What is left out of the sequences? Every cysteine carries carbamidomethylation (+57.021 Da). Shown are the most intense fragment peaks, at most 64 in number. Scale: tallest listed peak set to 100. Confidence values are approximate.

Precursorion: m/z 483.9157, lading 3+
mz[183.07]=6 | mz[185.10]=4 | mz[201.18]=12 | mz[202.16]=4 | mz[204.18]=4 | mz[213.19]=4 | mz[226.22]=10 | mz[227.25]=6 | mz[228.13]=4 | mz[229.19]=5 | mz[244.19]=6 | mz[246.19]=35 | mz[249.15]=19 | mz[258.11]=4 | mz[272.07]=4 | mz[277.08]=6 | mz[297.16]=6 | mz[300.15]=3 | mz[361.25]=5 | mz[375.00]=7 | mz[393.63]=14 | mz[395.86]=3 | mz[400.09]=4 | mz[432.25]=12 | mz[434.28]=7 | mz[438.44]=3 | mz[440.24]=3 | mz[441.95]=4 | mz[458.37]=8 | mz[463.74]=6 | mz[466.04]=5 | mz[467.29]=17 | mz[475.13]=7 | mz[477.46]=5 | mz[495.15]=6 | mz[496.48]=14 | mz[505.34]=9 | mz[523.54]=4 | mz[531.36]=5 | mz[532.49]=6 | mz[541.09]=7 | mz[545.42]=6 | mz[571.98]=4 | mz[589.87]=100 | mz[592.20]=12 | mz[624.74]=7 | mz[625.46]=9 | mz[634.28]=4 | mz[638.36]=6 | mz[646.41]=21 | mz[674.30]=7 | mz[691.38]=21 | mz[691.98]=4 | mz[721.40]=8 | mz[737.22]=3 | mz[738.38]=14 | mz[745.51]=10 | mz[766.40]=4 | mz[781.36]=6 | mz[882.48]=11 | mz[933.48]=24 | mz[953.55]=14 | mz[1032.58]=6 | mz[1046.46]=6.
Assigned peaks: {"y2-NH3+": 229.19, "a3+": 244.19, "y2+": 246.19, "y3+": 361.25, "y11+++": 393.63, "y8++": 441.95, "y4+": 458.37, "y9++": 477.46, "y11++": 589.87, "y12++": 646.41, "y6+": 674.30, "y7+": 745.51, "y8+": 882.48, "y9+": 953.55}
Putative peptide: SALPQAHAESPDVK (99%)
Modified residues: none | Elemental formula: C62H100N18O22 | Calculated monoisotopic mass: 1448.7260 Da | Precursor mass error: -0.5 ppm | Share of listed intensity explained: 40% | Bond coverage: 9 of 13 | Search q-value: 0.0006 | Protein: Spectrin beta chain, non-erythrocytic 1 (Sptbn1, Q62261) | Protein positions: 808-821 | Protein's organism: Mus musculus | Order not shown by the fragments: S1-A2, P4-Q5, E9-S10, V13-K14

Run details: Organism: Mus musculus. The study asks which proteins the TP53 target E3 ubiquitin ligase RNF144B controls during suppression of transformation. Oncogene-expressing (E1A and HRas G12V) mouse embryonic fibroblasts carrying a control shRNA against Renilla luciferase or an shRNA against Rnf144b were compared by label-free steady-state proteomics in three biological replicates each. Sample details: material: oncogene-expressing (E1A, HRas G12V) mouse embryonic fibroblasts; genotype: control shRNA (Renilla); medium: DMEM with 10% FBS. Proteins were subjected to digestion with trypsin. The mass spectrometer used was Orbitrap Eclipse, with HCD as the fragmentation method. MS2 resolution: low (0.5 m/z tolerance).